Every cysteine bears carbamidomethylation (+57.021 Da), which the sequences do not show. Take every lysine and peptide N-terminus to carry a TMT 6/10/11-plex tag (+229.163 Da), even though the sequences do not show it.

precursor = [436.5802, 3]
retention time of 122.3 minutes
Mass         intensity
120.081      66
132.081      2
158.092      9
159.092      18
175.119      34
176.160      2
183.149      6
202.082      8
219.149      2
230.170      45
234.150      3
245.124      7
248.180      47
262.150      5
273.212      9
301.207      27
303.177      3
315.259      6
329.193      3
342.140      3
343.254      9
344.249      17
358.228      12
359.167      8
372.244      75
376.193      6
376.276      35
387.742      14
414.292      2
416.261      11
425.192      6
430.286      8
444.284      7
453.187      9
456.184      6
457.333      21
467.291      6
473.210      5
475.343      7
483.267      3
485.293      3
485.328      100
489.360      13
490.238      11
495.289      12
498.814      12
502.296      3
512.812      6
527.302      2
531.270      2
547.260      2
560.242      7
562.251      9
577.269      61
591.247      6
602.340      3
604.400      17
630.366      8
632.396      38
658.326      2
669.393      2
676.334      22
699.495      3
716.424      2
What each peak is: y1 = 175.119, y2 = 262.150, y3 = 376.193, y4 = 490.238, y5 = 577.269, y6 = 676.334, b1 = 301.207, b2 = 372.244, b3 = 485.328, b4 = 632.396, y1-NH3 = 158.092, y2-NH3 = 245.124, y3-NH3 = 359.167, y4-NH3 = 473.210, y5-NH3 = 560.242, y6-H2O = 658.326, a1 = 273.212, a2 = 344.249, a3 = 457.333, a4 = 604.400, int(SN) = 202.082, Imm-F = 120.081, tag ion = 230.170
Rank 1: AALFVSNNSR - near certain, 99%
Mods: only the fixed ones
Molecular formula: C54[13C]4H95N16[15N]O17
Calculated mass: 1306.7196 Da
Organism: Homo sapiens
Measured neutral mass: 1306.719 Da
Residues the ladder does not order: none

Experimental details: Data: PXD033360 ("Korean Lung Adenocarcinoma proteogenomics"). The analysed material came from Homo sapiens. The peptides result from digestion with trypsin. MS2 spectra: HCD, acquired on Q Exactive.